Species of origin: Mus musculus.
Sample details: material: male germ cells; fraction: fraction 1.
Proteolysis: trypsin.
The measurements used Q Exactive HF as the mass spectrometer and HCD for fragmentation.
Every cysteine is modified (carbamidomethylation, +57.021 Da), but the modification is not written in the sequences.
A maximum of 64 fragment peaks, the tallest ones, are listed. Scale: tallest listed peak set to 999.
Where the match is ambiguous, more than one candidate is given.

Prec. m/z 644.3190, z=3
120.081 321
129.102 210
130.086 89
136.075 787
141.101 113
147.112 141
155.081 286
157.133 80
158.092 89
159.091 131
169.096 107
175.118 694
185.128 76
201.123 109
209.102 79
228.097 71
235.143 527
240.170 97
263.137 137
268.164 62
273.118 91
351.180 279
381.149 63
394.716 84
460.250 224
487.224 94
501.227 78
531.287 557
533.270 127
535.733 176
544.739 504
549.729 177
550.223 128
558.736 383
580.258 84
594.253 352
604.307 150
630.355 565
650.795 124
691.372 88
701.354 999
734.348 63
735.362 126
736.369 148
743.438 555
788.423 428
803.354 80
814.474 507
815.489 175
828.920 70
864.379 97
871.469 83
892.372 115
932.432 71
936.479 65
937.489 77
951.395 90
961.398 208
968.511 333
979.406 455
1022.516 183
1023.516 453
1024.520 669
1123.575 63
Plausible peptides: {"IADYEAASAAPGIPAEQTR": 0.90}
Calculated mass: 1929.9432 Da; Precursor error: -4.2 ppm; Intensity explained: 27%; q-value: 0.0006; Protein match: Mitochondrial import inner membrane translocase subunit Tim10 B (Timm10b, Q9WV96); Residues: 76-94; Protein's organism: Mus musculus; Observed mass: 1929.935 Da; Order not shown by the fragments: I1-A2, D3-A10, G12-I13, E16-T18
Identified fragments: 701.354: y6, 136.075: imm(Y), 175.118: y1, 968.511: y9, 351.180: y6²⁺, 1022.516: y10-NH3, 604.307: y5, 533.270: y4, 158.092: y1-NH3, 871.469: y8, 157.133: a2, 803.354: b8-H2O, 185.128: b2, 268.164: int PGI